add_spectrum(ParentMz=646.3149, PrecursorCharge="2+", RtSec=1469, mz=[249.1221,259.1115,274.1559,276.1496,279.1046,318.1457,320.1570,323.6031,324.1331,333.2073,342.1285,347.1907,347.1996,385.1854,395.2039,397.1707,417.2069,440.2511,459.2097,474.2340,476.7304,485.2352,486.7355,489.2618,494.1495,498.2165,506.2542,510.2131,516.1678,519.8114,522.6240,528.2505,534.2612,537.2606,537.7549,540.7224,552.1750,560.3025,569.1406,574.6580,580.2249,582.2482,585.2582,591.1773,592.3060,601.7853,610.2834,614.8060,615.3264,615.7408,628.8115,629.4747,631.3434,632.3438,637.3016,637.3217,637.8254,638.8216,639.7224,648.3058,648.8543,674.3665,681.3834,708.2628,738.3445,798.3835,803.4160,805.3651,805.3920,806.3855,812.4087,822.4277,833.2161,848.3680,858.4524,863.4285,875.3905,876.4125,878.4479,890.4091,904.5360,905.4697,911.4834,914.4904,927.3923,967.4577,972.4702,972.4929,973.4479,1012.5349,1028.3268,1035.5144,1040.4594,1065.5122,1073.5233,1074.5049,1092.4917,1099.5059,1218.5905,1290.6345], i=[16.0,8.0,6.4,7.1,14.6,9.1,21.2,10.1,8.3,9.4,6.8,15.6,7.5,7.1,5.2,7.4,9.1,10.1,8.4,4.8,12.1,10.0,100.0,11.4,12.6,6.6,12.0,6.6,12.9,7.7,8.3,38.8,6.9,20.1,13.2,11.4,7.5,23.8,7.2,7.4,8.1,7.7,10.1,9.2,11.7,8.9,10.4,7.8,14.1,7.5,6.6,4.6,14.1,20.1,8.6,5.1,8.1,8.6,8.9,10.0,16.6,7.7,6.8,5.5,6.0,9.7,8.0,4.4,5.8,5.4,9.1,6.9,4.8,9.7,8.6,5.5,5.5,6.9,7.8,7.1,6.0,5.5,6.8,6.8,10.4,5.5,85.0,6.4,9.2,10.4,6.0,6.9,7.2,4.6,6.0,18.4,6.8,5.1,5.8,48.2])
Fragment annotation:
320.16 b3
342.13 internal PDE
347.19 y3
417.21 b4
486.74 y10++
489.26 y5
528.25 y11-H2O++
537.26 y11++
560.30 y6
601.79 y12-H2O++
631.34 y7
637.30 prec-H2O++
972.47 y10
1073.52 y11
ID: AFTPDEAAAAAEK - confident, 99%
Formula: C56H86N14O21 | Precursor mass error: +4.7 ppm | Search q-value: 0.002 | Protein match: Succinate--CoA ligase [ADP-forming] subunit beta (sucC, B8GYZ1) | Residues: 25-37 | Species: Caulobacter vibrioides | Precursor neutral mass: 1290.615 Da

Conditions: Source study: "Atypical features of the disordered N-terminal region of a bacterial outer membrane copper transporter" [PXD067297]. The sample originates from Caulobacter vibrioides NA1000. The sample: strain: NA1000; medium: PYE. Proteolysis: trypsin. Mass spectrometer used: timsTOF Pro.